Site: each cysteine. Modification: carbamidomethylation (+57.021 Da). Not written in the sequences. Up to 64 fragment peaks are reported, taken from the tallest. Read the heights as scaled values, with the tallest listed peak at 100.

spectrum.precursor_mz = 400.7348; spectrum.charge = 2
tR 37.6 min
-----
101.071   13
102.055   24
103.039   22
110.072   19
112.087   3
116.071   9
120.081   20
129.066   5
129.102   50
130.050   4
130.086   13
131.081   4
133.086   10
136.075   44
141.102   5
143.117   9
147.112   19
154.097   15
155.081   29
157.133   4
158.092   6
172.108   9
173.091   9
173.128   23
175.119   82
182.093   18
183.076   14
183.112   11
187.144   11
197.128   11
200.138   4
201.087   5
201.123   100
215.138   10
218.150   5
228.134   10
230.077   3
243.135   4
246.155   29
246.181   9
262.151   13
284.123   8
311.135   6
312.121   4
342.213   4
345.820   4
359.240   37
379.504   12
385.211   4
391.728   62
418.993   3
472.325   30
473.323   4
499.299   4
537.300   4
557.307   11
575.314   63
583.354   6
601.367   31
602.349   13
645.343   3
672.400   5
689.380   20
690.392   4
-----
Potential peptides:
- QAELLAR 0.99
Chemical formula: C34H61N11O11; Monoisotopic mass: 799.4552 Da; Mass error: -0.2 ppm; Matched intensity: 37%; Bonds covered: 6 of 6; Precursor neutral mass: 799.455 Da; Order not fixed by the main ion series: none
Labelled peaks:
175.119: y1
246.155: y2
359.240: y3
472.325: y4
601.367: y5
672.400: y6
158.092: y1-17
342.213: y3-17
583.354: y5-18
182.093: b2-18
183.076: b2-17
311.135: b3-18
312.121: b3-17
537.300: b5-18
101.071: a1
172.108: a2
391.728: precursor-18(2+)
102.055: immonium E
112.087: immonium R-17

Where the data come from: Protease used: trypsin. How were the spectra acquired? On Q Exactive HF, using HCD.